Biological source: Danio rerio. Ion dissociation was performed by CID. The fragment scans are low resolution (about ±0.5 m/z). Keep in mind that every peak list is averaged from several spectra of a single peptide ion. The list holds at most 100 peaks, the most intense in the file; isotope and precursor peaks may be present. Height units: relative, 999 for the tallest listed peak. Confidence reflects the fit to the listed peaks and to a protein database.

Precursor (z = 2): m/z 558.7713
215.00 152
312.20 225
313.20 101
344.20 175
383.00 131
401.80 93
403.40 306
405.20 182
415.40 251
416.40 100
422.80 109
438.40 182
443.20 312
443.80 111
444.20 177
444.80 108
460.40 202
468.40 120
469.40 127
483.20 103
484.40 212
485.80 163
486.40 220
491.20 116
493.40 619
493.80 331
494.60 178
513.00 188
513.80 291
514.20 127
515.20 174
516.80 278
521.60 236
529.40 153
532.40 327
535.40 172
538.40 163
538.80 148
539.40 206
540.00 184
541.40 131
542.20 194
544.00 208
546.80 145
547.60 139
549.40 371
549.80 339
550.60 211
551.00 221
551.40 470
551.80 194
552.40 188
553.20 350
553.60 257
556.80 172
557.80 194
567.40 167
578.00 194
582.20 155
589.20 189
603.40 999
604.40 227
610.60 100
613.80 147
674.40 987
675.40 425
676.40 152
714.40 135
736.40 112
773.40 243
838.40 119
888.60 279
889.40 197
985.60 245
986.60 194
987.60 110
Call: MPDVAAEVER
Estimated confidence: 0.99
Mods: none
Calculated monoisotopic mass: 1115.5281 Da
Bond coverage: 7 of 9
Stretches of unproven order: V8-R10
Ions assigned: 403.40 = y3; 532.40 = y4; 603.40 = y5; 674.40 = y6; 773.40 = y7; 888.60 = y8; 985.60 = y9; 493.40 = y9^2; 344.20 = b3; 443.20 = b4; 714.40 = b7; 567.40 = b6-18; 549.40 = precursor-18^2; 604.40 = y5+i; 675.40 = y6+i; 889.40 = y8+i; 986.60 = y9+i